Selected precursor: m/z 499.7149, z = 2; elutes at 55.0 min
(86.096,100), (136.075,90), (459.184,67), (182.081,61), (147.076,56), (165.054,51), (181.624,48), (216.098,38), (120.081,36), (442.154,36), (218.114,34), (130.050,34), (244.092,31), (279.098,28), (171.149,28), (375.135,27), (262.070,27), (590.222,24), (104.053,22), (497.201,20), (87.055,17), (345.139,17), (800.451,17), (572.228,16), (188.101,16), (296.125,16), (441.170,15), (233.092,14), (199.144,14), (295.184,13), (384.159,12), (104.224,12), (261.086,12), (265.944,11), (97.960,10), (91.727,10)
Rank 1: NTNEMLNY (0.99)
Modified residues: none; Chemical formula: C41H63N11O16S; Calculated monoisotopic mass: 997.4175 Da; Neutral mass: 997.415 Da
Peaks accounted for: L/I immonium 86.10, Y immonium 136.08, b4 459.18, y1 182.08, b2 216.10, b4-17 442.15, int. NE 244.09, y2-17 279.10, int. NEM 375.14, b5 590.22, M immonium 104.05, a1 87.06, int. TNE 345.14, a2 188.10, y2 296.13, b4-18 441.17

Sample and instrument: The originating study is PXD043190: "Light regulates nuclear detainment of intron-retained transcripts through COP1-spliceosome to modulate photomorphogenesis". The sample was obtained from Arabidopsis thaliana. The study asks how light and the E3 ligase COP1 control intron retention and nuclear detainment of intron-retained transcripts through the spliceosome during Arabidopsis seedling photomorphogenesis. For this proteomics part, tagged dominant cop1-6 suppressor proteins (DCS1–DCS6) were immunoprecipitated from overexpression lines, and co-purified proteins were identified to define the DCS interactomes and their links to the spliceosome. Sample details: genotype: DCS2 overexpression (YFP tag); treatment: immunoprecipitation bait DCS2 (YFP tag). Protease: trypsin. The instrument was Orbitrap Fusion, and the fragmentation method was HCD.